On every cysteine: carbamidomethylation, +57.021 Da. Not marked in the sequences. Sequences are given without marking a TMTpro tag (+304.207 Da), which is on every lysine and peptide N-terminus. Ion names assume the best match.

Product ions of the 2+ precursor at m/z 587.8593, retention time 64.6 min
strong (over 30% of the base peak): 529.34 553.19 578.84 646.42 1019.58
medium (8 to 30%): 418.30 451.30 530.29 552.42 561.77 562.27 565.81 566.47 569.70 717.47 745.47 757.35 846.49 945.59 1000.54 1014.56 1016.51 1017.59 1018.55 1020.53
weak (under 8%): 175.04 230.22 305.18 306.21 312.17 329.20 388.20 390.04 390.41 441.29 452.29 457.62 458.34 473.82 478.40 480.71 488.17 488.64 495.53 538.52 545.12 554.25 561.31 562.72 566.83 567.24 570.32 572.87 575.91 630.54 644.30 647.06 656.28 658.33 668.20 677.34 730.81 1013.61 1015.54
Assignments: y1 175.04; y3-NH3 312.17; y3 329.20; a1 390.41; b1 418.30; y5 529.34; y5 isotope 530.29; prec-H2O 2+ 578.84; y6 644.30; b3 646.42; a4 717.47; b4 745.47; y7 757.35; b5 846.49; b7 1000.54
ID: IIDVTPGR
Match confidence: near certain, 99%
Modifications: only the fixed ones
Elemental formula: C46[13C]7H92N12[15N]2O15
Monoisotopic mass: 1173.7042 Da
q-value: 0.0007
Observed mass: 1173.704 Da
Stretches of unproven order: P6-G7

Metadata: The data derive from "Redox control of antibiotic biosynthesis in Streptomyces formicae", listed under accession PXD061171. Sample organism: Streptomyces formicae. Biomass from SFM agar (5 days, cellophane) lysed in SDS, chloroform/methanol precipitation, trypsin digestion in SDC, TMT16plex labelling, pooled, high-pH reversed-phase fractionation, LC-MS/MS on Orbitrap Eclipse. Experimental condition: material: whole-cell biomass; medium: SFM agar; time: 5 days growth. Cleavage enzyme: trypsin. Tandem mass spectra were obtained on Orbitrap Eclipse by means of CID fragmentation. Fragment tolerance: 0.5 m/z.